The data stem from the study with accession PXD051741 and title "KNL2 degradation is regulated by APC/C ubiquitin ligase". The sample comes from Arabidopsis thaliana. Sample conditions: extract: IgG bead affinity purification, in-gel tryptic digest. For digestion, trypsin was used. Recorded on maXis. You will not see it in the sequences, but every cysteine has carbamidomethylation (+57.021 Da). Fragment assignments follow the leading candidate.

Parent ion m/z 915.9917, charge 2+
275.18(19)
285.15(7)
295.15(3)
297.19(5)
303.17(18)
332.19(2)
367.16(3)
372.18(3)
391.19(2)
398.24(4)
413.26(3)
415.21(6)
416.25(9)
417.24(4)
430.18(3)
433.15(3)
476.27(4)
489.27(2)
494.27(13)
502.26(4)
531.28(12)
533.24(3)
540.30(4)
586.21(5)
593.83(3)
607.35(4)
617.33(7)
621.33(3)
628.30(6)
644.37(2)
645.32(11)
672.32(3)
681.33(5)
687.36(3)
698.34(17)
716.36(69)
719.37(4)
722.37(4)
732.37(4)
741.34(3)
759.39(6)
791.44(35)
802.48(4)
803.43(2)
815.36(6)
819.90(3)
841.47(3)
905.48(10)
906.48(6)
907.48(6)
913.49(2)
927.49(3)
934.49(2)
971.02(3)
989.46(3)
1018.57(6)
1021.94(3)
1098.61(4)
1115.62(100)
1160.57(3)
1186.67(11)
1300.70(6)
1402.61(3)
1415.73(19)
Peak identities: 494.27 y4 | 607.35 y5 | 791.44 y7 | 905.48 y8 | 1018.57 y9 | 1115.62 y10 | 1186.67 y11 | 593.83 y11^2 | 1300.70 y12 | 1415.73 y13 | 303.17 b2 | 416.25 b3 | 531.28 b4 | 645.32 b5 | 716.36 b6 | 476.27 y4-H2O | 285.15 b2-H2O | 398.24 b3-H2O | 628.30 b5-NH3 | 698.34 b6-H2O | 275.18 a2 | 617.33 a5 | 907.48 precursor-NH3^2
Suggested sequence: [Acetyl]-LFIDNAPLNPSIATFR
Confidence in the match: 85%
Calculated monoisotopic mass: 1829.9676 Da | Mass error: +0.7 ppm | Explained intensity: 73% | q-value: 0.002 | Observed mass: 1829.969 Da | Residues the ladder does not order: L1-F2, P10-S11, A13-R16